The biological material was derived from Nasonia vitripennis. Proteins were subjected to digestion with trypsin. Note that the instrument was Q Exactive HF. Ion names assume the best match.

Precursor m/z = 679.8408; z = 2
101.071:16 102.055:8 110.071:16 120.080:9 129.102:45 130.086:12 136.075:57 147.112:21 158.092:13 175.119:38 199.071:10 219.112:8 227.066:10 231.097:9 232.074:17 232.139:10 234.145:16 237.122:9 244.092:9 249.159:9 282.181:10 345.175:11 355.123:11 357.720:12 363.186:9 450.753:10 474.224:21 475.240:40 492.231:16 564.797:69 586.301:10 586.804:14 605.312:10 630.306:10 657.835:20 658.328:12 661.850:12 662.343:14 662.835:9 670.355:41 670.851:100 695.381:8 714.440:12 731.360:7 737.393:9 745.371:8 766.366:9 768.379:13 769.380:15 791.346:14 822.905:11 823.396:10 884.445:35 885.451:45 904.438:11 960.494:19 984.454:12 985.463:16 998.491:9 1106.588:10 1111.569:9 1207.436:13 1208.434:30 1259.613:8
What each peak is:
ion	m/z
E immonium	102.06
y1-NH3+	158.09
y1+	175.12
b2+	231.10
y5++	345.18
b4+	474.22
y3+	475.24
y9++	564.80
b6+	670.36
b8+	884.45
y7+	885.45
b9+	998.49
y9-NH3+	1111.57
Call: TESRPVVDNWR [high, 90%]
Precursor mass error: -5.0 ppm
Share of listed intensity explained: 31%
Bonds covered: 6 of 10
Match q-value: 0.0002
Species: Nasonia vitripennis
Apparently also in the isolation window: EDQSEYLEESK, 2+, precursor 678.79. Ions: y1+ 147.11, y2+ 234.15, y3+ 363.19, y4+ 492.23, y5+ 605.31, y6+ 768.38, y8+ 984.45